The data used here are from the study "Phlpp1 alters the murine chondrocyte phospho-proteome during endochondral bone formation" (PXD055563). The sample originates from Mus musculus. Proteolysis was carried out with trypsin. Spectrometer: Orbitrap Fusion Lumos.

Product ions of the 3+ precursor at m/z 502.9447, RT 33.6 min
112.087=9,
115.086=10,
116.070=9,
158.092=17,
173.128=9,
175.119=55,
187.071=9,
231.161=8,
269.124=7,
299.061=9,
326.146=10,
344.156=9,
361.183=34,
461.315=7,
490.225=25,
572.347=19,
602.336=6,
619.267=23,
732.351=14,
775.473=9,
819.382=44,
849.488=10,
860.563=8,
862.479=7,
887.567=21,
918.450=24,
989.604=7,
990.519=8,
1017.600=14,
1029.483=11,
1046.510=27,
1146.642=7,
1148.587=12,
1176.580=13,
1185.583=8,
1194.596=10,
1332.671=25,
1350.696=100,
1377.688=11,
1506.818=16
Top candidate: (+304.21)-RQVSIEEGER (very high)
PTMs: a TMTpro tag on the N-terminus | Elemental formula: C56[13C]7H108N18[15N]2O22 | Mass error: +0.0 ppm | Explained intensity: 58% | Bond coverage: 9 of 9 | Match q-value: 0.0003 | Precursor neutral mass: 1505.812 Da | Order not shown by the fragments: none
Annotation: immonium R-NH3 112.087; y1-NH3+ 158.092; y1+ 175.119; internal EG 187.071; b1++ 231.161; y3-NH3+ 344.156; y3+ 361.183; b1+ 461.315; y4+ 490.225; b2-NH3+ 572.347; b8++ 602.336; y5+ 619.267; y6+ 732.351; b4+ 775.473; y7+ 819.382; y8+ 918.450; a6+ 989.604; b6+ 1017.600; y9-NH3+ 1029.483; y9+ 1046.510; b7+ 1146.642; parent+ 1506.818